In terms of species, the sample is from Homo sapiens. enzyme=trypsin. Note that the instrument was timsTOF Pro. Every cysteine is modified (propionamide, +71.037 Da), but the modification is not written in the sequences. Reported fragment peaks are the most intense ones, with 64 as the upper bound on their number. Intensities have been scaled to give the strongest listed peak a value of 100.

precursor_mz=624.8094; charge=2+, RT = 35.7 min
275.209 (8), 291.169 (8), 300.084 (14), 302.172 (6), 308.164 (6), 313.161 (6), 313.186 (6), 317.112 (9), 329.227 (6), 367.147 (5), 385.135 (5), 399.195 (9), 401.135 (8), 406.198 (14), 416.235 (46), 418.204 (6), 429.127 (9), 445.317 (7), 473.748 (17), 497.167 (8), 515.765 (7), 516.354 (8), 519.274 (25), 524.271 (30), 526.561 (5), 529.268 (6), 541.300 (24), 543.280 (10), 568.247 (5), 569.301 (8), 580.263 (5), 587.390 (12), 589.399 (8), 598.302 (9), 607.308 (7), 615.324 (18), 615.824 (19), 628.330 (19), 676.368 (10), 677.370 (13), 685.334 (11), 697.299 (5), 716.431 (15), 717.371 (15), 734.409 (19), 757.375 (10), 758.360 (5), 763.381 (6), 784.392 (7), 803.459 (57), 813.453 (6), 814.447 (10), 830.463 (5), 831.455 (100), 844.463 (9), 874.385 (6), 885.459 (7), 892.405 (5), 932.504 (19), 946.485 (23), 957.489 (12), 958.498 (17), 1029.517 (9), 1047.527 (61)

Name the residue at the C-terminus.
It is lysine (K).

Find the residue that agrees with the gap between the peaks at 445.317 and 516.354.
The gap comes to 71.037. The residue that fits is alanine (A), residue mass 71.037.

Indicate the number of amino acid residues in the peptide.
Residue count: 12.

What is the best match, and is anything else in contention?
SNDESEAAGLKK [confident]

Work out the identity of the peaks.
y2 = 275.209; b3-NH3 = 300.084; internal AAGL = 313.186; b3 = 317.112; b4-NH3 = 429.127; y4 = 445.317; y10-NH3++ = 515.765; y5 = 516.354; y10++ = 524.271; y6 = 587.390; y7 = 716.431; y8 = 803.459; y9 = 932.504; y10-H2O = 1029.517; y10 = 1047.527

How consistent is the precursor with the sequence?
Error +3.9 ppm vs. calculated m/z 624.8070.

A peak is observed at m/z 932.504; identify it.
That's y9 at m/z 932.504, in other words the last 9 residues (ESEAAGLKK), charge 1+.

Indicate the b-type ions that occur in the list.
b3.